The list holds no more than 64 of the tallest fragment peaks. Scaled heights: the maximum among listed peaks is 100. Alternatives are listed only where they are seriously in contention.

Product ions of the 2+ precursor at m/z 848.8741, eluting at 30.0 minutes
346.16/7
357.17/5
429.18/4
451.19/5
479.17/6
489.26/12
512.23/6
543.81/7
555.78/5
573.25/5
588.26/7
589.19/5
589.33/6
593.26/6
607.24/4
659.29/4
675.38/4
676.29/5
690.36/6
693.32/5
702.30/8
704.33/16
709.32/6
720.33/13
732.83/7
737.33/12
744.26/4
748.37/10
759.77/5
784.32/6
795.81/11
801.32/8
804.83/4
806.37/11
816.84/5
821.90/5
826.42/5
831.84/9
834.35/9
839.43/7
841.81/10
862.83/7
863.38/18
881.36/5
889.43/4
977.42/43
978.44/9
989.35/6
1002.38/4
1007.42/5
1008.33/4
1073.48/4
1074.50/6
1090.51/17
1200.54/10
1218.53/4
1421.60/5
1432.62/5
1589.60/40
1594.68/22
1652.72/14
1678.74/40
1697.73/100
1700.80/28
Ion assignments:
479.17 b4
489.26 y4
607.24 b5
702.30 b6-H2O
720.33 b6
748.37 y6
834.35 b7
863.38 y7
977.42 y8
1073.48 y9-NH3
1090.51 y9
1200.54 y10-H2O
Candidates:
  TDFDQLNDC[+57.0215]VNDLK, 0.90
Formula: C70H109N19O28S
Explained intensity: 23%
Bonds covered: 6 of 13
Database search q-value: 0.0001
Protein: Uncharacterized protein (PDIGIT_LOCUS8486, A0A9W4XNX3)
Location: 1436-1449
Organism: Periconia digitata
Residues the ladder does not order: T1-D4, C9-V10, N11-K14

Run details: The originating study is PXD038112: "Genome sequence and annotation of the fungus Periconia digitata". In terms of species, the sample is from Periconia digitata. The sample was digested using trypsin. The instrument was timsTOF Pro.